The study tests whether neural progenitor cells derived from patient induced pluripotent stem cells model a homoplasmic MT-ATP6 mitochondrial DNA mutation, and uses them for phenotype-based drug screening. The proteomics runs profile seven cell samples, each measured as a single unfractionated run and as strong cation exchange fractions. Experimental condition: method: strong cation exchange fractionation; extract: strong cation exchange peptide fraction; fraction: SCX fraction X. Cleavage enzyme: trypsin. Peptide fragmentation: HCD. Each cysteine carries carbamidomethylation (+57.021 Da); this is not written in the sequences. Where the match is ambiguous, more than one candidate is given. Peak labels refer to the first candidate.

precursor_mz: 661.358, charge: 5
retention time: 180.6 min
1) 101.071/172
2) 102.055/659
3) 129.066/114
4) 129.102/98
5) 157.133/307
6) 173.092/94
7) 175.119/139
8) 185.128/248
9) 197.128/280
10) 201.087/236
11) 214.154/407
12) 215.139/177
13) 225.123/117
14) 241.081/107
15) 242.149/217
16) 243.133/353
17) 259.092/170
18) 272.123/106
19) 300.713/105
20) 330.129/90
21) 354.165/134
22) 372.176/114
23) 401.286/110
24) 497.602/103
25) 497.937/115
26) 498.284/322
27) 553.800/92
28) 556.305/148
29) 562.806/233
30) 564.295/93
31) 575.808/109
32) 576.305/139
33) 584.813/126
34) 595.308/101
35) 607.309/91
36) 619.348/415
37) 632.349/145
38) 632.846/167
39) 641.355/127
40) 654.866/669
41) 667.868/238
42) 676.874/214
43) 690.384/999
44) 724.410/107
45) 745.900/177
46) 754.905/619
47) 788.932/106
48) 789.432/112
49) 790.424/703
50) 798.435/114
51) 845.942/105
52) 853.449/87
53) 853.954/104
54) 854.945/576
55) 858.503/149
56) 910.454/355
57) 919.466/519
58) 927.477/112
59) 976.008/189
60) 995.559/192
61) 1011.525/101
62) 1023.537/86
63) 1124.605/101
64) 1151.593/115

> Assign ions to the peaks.
690.384: y12++
790.424: y14++
654.866: y11++
102.055: immonium E
754.905: y13++
854.945: y15++
919.466: y16++
619.348: y10++
214.154: a2
910.454: b8-NH3
243.133: internal IE
498.284: y8++
157.133: internal LA-CO
185.128: internal LA
667.868: b12-H2O++
201.087: internal EA
562.806: y9++
242.149: b2
676.874: b12++
995.559: y8
976.008: y17++
215.139: internal IE-CO
745.900: y13-H2O++
101.071: a1
259.092: internal EE
632.846: b11-NH3++
858.503: y7
632.349: b11-H2O++
175.119: y1
576.305: b10-NH3++
354.165: b3-NH3
641.355: b11++
584.813: b10++
225.123: b2-NH3
1151.593: b10-NH3
372.176: internal ELE
927.477: b8
789.432: b14-H2O++ isotope
401.286: y3
575.808: b10-H2O++
241.081: internal EE-H2O
724.410: b13-H2O++
272.123: internal AEA
788.932: b14-H2O++
845.942: y15-H2O++
300.713: y5++
853.954: b15-H2O++ isotope
1124.605: y9
595.308: b5-H2O
1011.525: y18++
173.092: internal EA-CO
553.800: y9-H2O++
330.129: internal EEA
853.449: b15-H2O++
1023.537: b9-NH3

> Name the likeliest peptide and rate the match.
QIELEKADIQLALEEAEAALEHEEAKILR - high, 99%

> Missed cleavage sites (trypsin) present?
Cleavage did not occur after K6 and K26; the total is 2.

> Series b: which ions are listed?
b2, b8, b10, b11 and b12.

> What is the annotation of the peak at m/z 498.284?
m/z 498.284 is identified as y8++, representing the last 8 residues (HEEAKILR), charge 2+.